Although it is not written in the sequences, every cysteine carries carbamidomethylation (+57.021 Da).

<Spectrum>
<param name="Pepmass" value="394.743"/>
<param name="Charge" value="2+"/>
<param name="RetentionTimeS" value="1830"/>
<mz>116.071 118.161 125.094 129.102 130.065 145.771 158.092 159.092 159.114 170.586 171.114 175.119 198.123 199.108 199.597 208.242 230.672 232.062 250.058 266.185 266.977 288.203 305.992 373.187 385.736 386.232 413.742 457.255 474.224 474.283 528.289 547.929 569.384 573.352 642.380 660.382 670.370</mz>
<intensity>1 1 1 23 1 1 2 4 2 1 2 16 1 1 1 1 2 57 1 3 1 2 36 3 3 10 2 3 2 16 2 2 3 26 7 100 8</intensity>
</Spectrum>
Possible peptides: {"KSVWLR": "high"}
Molecular formula: C37H61N11O8; Theoretical neutral mass: 787.4705 Da; Intensity explained: 54%; Protein match: Pre-mRNA-processing factor 6 (PRPF6, O94906); Residues: 574-579; Precursor neutral mass: 787.471 Da; Order not shown by the fragments: none
Assignments: y1-NH3 = 158.092; imm. W = 159.092; y1 = 175.119; b2-H2O = 198.123; b2-NH3 = 199.108; y2 = 288.203; SVW internal = 373.187; prec-H2O²⁺ = 385.736; prec-NH3²⁺ = 386.232; y3-NH3 = 457.255; y3 = 474.283; y4 = 573.352; y5 = 660.382

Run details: Material from Homo sapiens was analysed. Protease: trypsin. The method of fragmentation was HCD.